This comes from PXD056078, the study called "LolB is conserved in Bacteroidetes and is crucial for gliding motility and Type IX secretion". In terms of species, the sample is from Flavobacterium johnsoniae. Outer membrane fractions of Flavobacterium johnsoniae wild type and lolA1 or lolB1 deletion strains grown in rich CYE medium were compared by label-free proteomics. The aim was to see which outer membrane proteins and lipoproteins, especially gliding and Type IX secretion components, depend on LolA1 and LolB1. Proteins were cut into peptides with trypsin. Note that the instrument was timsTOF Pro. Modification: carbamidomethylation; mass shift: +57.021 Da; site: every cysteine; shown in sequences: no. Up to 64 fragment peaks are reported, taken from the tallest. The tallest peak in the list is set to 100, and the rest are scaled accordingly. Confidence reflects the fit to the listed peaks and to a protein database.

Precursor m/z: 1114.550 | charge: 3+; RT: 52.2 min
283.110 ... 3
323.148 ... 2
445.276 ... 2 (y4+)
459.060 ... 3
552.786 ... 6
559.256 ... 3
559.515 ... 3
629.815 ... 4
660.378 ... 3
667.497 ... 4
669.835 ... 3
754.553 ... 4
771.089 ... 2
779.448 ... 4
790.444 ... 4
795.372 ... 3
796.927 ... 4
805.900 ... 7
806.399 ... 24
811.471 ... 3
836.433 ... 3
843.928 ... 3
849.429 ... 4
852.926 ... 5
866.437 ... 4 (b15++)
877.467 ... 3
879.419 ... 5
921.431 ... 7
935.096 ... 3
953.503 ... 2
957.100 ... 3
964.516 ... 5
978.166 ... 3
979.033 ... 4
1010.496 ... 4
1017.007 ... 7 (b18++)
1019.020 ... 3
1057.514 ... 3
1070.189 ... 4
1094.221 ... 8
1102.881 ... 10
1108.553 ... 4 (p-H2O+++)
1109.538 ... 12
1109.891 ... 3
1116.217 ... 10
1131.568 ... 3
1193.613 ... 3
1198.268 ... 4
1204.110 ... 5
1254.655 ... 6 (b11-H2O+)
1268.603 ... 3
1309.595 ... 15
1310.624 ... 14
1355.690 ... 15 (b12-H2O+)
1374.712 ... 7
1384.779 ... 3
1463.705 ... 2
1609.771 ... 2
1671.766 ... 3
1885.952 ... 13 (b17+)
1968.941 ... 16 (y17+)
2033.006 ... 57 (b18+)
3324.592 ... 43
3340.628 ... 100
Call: LAERPEIQYATTPFNPGFPQYMMDVNLAK
Estimated probability: 0.60